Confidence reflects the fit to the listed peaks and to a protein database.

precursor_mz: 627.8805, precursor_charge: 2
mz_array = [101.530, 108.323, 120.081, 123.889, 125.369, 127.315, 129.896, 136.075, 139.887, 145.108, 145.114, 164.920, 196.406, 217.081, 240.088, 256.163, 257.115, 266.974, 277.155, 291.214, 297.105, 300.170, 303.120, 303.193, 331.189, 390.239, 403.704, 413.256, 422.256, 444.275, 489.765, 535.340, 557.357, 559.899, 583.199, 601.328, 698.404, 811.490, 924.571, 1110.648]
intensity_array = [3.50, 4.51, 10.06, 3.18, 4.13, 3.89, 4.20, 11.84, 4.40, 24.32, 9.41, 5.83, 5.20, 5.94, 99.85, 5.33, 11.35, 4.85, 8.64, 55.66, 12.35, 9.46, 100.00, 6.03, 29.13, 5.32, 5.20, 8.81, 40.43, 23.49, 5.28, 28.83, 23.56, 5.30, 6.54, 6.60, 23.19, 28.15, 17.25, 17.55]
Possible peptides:
1. [+144.1021]-WLLYLMK[+144.1021] (almost certain)
Modifications: an iTRAQ 4-plex tag on the N-terminus and an iTRAQ 4-plex tag on K7 | Monoisotopic mass: 1253.7450 Da | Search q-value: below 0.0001 | Source protein: Integrin alpha-6 (Itga6, Q61739) | Location: 864-870 | Precursor neutral mass: 1253.746 Da | Stretches of unproven order: none
Peaks accounted for: {"136.075": "Y immonium", "145.108": "whole tag", "277.155": "int LY", "291.214": "y1", "303.193": "a1", "331.189": "b1", "390.239": "int LLY", "422.256": "y2", "444.275": "b2", "535.340": "y3", "557.357": "b3", "698.404": "y4", "811.490": "y5", "924.571": "y6"}

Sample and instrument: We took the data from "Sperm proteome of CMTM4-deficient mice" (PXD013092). The sample was taken from Mus musculus. Sample conditions: material: sperm; itraq mix: Cmtm4 knockout and wild type. The peptides result from digestion with trypsin. These spectra were measured on Q Exactive.